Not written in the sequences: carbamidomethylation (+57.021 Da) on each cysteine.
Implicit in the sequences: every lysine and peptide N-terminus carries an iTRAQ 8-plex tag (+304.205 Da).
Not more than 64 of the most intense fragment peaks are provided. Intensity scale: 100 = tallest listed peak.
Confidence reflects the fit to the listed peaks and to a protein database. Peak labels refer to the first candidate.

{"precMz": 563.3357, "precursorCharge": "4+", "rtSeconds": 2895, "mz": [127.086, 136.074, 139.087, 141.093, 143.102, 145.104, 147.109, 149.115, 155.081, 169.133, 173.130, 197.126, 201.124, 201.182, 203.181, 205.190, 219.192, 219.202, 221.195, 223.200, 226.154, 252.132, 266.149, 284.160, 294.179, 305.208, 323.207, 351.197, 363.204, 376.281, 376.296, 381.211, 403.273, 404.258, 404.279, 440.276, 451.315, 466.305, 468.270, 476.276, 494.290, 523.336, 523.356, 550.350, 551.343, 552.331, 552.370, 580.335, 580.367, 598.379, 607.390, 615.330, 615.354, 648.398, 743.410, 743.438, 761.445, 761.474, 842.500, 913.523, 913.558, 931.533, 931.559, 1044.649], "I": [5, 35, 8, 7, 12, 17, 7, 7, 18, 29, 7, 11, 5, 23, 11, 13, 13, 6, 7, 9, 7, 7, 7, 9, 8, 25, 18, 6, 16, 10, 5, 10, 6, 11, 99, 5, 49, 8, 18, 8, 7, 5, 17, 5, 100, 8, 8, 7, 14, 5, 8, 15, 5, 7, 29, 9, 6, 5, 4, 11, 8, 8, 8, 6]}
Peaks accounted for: 451.315 y1 +K, 580.367 y2 +E, 743.438 y3 +Y, 842.500 y4 +V, 404.279 b1 +V, 551.343 b2 +F, 648.398 b3 +P, 931.559 b6 +PVS, 1044.649 b7 +L, 363.204 y3-H2O++, 913.558 b6-H2O, 376.281 a1, 523.356 a2, 127.086 int. PG-CO, 155.081 int. PG, 173.130 int. SL-CO, 201.124 int. SL, 266.149 int. PVS-H2O, 284.160 int. PVS, 136.074 immonium Y
Plausible peptides:
1. VFPPVSLLPGPVYEK [confident, 99%]
Calculated mass: 2249.3285 Da
Error: -6.6 ppm
Explained intensity: 49%
Cleavages seen: 9 of 14
Species: Felis catus
Precursor neutral mass: 2249.314 Da
Residues whose order the peaks leave open: P4-S6, L8-P11

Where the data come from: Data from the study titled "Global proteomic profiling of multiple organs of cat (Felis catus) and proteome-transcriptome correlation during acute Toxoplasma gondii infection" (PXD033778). The biological source of the sample is Felis catus. Experimental condition: time: 7 days post-infection. Proteins were cut into peptides with trypsin. MS/MS acquired on TripleTOF 5600.